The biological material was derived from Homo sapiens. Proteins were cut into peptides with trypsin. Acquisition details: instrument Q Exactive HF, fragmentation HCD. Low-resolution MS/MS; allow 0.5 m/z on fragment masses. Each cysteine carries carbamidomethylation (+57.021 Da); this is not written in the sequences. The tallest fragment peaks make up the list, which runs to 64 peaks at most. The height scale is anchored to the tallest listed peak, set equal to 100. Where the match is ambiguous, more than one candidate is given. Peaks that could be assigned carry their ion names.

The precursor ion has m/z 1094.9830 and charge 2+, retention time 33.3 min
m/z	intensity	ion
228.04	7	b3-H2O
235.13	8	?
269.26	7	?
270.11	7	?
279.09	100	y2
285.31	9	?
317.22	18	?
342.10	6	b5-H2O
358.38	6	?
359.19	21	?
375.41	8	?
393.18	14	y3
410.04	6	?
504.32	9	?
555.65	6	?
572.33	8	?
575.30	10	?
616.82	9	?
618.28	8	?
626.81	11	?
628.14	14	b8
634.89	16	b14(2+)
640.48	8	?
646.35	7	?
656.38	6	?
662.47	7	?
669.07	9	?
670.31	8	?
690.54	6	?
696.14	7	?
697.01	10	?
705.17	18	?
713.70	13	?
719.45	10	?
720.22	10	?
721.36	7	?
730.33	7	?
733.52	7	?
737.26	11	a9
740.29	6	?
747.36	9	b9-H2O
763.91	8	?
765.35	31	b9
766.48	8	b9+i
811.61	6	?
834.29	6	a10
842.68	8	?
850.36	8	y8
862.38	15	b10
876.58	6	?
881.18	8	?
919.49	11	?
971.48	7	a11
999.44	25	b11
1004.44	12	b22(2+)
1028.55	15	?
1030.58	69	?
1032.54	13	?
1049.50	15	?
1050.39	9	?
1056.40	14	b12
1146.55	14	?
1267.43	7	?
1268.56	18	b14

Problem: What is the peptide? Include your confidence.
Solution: {"TGSGGPGNHPHGPDASAEGLNPY": 0.99}